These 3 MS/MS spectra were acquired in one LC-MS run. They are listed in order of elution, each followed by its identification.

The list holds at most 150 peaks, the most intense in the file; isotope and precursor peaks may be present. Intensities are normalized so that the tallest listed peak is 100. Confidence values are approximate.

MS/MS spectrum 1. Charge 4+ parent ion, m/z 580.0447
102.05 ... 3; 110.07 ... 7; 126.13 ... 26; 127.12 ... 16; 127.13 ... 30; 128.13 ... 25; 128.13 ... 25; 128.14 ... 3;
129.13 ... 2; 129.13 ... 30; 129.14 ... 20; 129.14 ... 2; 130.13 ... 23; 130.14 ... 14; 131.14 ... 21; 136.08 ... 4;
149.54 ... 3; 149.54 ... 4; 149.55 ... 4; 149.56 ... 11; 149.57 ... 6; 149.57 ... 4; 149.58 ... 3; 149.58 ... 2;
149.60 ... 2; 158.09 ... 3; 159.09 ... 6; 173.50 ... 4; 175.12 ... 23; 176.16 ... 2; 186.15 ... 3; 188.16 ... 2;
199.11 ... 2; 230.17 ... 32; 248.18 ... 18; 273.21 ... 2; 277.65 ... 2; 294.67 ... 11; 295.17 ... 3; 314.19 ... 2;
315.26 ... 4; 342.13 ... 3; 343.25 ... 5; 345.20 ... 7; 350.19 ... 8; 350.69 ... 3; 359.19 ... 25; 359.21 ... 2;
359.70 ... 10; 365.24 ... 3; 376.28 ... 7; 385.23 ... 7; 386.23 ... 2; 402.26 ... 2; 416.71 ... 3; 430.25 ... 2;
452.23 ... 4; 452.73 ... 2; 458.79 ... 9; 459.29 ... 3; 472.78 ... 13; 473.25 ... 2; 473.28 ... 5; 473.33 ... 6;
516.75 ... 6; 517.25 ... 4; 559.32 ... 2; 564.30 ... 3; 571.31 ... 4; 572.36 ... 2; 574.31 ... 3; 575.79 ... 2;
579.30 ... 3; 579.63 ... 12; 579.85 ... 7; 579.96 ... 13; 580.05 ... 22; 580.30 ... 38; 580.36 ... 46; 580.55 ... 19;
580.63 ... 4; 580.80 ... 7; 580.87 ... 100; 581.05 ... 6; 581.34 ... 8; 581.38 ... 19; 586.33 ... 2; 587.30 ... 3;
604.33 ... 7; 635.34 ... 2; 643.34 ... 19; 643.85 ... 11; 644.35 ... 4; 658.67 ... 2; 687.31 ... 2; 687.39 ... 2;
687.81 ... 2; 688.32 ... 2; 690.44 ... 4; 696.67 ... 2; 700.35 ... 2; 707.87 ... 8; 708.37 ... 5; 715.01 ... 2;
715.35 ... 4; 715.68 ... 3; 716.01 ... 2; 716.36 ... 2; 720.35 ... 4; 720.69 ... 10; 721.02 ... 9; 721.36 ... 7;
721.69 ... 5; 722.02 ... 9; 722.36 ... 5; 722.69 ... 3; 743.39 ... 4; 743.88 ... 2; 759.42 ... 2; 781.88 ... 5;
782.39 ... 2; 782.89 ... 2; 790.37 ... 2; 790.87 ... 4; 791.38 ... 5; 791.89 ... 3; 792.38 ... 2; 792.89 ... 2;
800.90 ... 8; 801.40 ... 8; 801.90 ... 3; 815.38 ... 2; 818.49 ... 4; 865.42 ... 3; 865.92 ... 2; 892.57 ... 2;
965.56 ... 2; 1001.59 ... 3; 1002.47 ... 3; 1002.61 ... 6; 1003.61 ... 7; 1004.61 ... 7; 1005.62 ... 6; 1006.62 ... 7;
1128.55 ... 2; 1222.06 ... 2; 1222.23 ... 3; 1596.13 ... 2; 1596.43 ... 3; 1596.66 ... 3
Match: [+229.1629]-N[+0.9840]QNK[+229.1629]PEDEADEWARR 98%
Fragment matches: imm E (102.05), reporter (126.13), reporter (127.12), reporter (127.13), reporter (128.13), reporter (128.13), reporter (128.14), reporter (129.13), reporter (129.13), reporter (129.14), reporter (129.14), reporter (130.13), reporter (130.14), reporter (131.14), y1-NH3 (158.09), imm W (159.09), y1 (175.12), whole tag (230.17), y4++ (294.67), y4++ isotope (295.17), y2-NH3 (314.19), int. PED (342.13), b1 (345.20), y5-H2O++ (350.19), y5-H2O++ isotope (350.69), y5++ (359.19), y5++ isotope (359.70), y3-NH3 (385.23), y3-NH3 isotope (386.23), y3 (402.26), y6++ (416.71), y7++ (452.23), y7++ isotope (452.73), b4++ (472.78), b2 (473.25), b4++ isotope (473.28), y8++ (516.75), y8++ isotope (517.25), y4-NH3 (571.31), precursor-NH3++++ (575.79), precursor++++ (580.05), precursor++++ isotope (580.30), precursor++++ 2nd isotope (580.55), precursor++++ 3rd isotope (580.80), b3 (587.30), b7++ (643.34), b7++ isotope (643.85), b7++ 2nd isotope (644.35), y11++ (687.31), y11++ isotope (687.81), y5-NH3 (700.35), b8++ (707.87), b8++ isotope (708.37), b14+++ (715.01), b14+++ isotope (715.35), b14+++ 2nd isotope (715.68), b14+++ 3rd isotope (716.01), b9++ (743.39), b9++ isotope (743.88), b10++ (800.90), b10++ isotope (801.40), b10++ 2nd isotope (801.90), y6-NH3 (815.38), b11++ (865.42), b11++ isotope (865.92)

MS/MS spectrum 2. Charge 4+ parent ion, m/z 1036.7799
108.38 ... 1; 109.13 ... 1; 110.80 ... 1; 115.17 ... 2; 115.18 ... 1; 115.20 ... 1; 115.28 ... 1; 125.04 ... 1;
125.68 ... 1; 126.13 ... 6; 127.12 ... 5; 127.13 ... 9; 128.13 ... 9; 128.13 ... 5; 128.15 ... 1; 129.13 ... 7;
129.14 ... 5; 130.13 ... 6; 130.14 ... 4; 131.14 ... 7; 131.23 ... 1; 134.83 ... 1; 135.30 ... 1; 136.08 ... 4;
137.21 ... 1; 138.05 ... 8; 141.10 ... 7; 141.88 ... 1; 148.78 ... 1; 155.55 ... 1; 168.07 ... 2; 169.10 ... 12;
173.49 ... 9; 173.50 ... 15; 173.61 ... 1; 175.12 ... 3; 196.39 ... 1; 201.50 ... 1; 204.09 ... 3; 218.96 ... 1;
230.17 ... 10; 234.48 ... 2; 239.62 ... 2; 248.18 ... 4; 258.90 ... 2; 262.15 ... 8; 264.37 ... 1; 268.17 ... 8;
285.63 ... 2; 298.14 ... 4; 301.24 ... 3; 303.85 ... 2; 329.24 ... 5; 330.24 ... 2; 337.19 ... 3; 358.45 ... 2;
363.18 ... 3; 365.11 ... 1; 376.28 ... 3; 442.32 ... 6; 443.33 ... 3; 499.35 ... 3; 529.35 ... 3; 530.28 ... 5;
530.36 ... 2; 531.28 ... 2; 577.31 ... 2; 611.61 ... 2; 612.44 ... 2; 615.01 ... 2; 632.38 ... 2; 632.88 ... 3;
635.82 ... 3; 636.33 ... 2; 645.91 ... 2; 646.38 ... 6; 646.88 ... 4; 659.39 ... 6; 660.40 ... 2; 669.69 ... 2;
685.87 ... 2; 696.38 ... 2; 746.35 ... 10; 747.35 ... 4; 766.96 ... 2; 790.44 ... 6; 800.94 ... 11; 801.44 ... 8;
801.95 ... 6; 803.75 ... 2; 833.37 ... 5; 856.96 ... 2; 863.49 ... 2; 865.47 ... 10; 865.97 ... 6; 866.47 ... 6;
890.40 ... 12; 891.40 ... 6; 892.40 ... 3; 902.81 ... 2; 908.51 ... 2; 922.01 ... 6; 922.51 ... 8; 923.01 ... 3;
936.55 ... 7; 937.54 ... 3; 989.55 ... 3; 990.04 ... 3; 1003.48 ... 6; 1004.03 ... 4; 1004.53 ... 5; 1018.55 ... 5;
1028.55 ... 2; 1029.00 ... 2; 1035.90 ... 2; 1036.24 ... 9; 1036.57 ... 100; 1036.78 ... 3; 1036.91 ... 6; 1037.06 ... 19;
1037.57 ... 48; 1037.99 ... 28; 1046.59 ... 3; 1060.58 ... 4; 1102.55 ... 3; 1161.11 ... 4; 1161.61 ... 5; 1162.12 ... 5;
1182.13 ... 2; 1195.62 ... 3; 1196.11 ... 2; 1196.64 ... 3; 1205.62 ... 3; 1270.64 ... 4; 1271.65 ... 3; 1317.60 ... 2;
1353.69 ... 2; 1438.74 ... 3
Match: [+229.1629]-RGPTRPTAPGAPPDEIYLSDSPAEPAPAVLGSPSQGDSR at M+1 90%
Fragment matches: reporter (126.13), reporter (127.12), reporter (127.13), reporter (128.13), reporter (128.13), reporter (129.13), reporter (129.14), reporter (130.13), reporter (130.14), reporter (131.14), imm Y (136.08), y1 (175.12), whole tag (230.17), y2 (262.15), int. PAV (268.17), int. PAE (298.14), int. PAPA (337.19), b15+++ (577.31), b16+++ (615.01), y13++ (635.82), y13++ isotope (636.33), b11++ (646.38), b11++ isotope (646.88), y7 (746.35), y7 isotope (747.35), b14++ (800.94), b14++ isotope (801.44), b14++ 2nd isotope (801.95), y8 (833.37), b15++ (865.47), b15++ isotope (865.97), b15++ 2nd isotope (866.47), y9 (890.40), y9 isotope (891.40), y9 2nd isotope (892.40), b16++ (922.01), b16++ isotope (922.51), b16++ 2nd isotope (923.01), y10 (1003.48), y11 (1102.55), b20++ (1161.11), b20++ isotope (1161.61), b20++ 2nd isotope (1162.12), b21-H2O++ (1195.62), b21-H2O++ isotope (1196.11), y13 (1270.64), y13 isotope (1271.65), y15 (1438.74)

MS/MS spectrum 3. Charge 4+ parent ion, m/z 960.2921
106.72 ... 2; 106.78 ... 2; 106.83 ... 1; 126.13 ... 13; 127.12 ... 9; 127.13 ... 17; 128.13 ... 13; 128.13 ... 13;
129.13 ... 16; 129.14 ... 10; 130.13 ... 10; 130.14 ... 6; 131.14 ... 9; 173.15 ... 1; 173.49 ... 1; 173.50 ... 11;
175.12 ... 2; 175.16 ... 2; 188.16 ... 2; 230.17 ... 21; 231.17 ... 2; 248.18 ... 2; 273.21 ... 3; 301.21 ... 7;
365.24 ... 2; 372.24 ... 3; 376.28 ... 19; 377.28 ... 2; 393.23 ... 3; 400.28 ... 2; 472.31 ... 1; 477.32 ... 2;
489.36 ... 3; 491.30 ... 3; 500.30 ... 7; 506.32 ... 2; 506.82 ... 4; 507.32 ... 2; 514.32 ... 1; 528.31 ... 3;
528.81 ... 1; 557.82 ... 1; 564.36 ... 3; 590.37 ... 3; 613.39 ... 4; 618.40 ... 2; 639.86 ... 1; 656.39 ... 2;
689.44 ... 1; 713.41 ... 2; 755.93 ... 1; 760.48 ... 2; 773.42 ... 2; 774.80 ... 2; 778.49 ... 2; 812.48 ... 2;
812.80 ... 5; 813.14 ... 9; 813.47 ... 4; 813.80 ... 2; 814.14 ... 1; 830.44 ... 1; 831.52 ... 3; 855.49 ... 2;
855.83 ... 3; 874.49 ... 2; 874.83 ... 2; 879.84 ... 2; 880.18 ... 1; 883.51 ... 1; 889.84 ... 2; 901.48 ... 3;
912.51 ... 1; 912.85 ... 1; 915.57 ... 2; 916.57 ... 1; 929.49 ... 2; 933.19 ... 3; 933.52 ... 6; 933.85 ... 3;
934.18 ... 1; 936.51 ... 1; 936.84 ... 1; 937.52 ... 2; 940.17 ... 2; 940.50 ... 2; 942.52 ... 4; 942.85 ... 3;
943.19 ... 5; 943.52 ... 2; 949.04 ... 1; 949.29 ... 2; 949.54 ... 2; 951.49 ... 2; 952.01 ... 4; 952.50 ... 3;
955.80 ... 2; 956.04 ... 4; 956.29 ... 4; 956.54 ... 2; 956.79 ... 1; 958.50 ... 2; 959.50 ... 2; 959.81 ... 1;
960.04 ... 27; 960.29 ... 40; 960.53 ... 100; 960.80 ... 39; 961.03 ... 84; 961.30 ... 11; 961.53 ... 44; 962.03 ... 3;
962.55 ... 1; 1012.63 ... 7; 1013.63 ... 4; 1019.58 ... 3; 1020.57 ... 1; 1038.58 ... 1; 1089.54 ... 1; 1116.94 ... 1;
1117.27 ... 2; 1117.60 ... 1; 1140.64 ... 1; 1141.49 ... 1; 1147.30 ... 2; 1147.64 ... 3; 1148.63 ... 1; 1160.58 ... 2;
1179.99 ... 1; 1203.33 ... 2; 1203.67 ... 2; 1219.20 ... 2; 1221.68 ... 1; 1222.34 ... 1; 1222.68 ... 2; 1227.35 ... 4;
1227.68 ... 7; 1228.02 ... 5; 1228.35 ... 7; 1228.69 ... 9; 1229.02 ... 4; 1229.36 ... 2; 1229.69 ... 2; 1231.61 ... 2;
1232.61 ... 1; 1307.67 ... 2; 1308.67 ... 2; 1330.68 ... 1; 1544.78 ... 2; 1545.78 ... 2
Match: [+229.1629]-AVNAAGVSRPSATVGPVTVK[+229.1629]DQTC[+57.0215]PPSIELK[+229.1629] at M+1 98%
Fragment matches: reporter (126.13), reporter (127.12), reporter (127.13), reporter (128.13), reporter (128.13), reporter (129.13), reporter (129.14), reporter (130.13), reporter (130.14), reporter (131.14), whole tag (230.17), whole tag isotope (231.17), a1 (273.21), b1 (301.21), y1 (376.28), y1 isotope (377.28), b2 (400.28), y2 (489.36), y7++ (506.82), y7++ isotope (507.32), b3 (514.32), b9++ (528.31), b9++ isotope (528.81), y3 (618.40), b5 (656.39), b6 (713.41), b14++ (755.93), b7 (812.48), b21+++ (812.80), b21+++ isotope (813.14), b21+++ 2nd isotope (813.47), b21+++ 3rd isotope (813.80), b22+++ (855.49), b22+++ isotope (855.83), y6 (915.57), y12++ (937.52), b24+++ (942.52), b24+++ isotope (942.85), b24+++ 2nd isotope (943.19), b24+++ 3rd isotope (943.52), precursor++++ (960.04), precursor++++ isotope (960.29), y7 (1012.63), y7 isotope (1013.63), b9-NH3 (1038.58), b29+++ (1116.94), b29+++ isotope (1117.27), b29+++ 2nd isotope (1117.60)

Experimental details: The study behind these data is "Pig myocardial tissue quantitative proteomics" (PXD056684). The sample derives from Sus scrofa domesticus. The peptides come from proteins digested with trypsin. Mass spectrometer Orbitrap Fusion, fragmentation HCD.